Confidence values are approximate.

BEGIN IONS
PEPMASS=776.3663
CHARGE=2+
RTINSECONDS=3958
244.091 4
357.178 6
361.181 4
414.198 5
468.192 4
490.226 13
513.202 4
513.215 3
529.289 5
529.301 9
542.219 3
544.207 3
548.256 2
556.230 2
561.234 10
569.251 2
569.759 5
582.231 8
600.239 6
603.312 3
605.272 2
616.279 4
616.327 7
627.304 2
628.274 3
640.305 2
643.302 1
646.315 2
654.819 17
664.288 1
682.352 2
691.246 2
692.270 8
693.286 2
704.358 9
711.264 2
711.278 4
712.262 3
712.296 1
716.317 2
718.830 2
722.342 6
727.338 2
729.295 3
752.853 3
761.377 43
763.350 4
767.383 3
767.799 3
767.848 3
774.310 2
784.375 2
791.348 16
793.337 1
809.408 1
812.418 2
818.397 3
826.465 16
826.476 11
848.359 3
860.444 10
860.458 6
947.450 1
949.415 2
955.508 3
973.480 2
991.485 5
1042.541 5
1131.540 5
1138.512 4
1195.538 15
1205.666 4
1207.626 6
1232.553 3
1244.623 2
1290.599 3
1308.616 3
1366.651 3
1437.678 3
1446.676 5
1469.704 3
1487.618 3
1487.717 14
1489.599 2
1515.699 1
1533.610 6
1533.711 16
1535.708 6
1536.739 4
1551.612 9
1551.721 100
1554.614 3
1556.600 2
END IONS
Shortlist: {"(+57.02)-GELGM(+15.99)MVGTLEEGR": "65%", "GE(+57.02)LGM(+15.99)MVGTLEEGR": "20%"}
The doubt is over which residue is modified.
Source protein: Capsid and scaffold protein (A0A6M4B771)
Location: 154-167
Precursor neutral mass: 1550.718 Da
Peaks accounted for, taking the likeliest candidate: 1551.721 -> p, 761.377 -> y7, 654.819 -> y12^2, 791.348 -> b7, 1195.538 -> y11, 490.226 -> y4, 561.234 -> b5, 860.444 -> y8, 704.358 -> y6, 692.270 -> b6, 357.178 -> b3, 569.759 -> y10^2, 991.485 -> y9, 1131.540 -> y11-CH4SO, 414.198 -> b4, 361.181 -> y3, 1138.512 -> y10, 763.350 -> a7, 244.091 -> b2, 1308.616 -> y12, 1290.599 -> y12-H2O, 603.312 -> y5, 628.274 -> b6-CH4SO, 1437.678 -> y13, 848.359 -> b8, 767.848 -> p-NH3^2, 727.338 -> b7-CH4SO, 949.415 -> b9, 646.315 -> y12-NH3^2, 1244.623 -> y12-CH4SO, 973.480 -> y9-H2O

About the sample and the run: Cleavage enzyme: trypsin. The instrument in this experiment was timsTOF HT.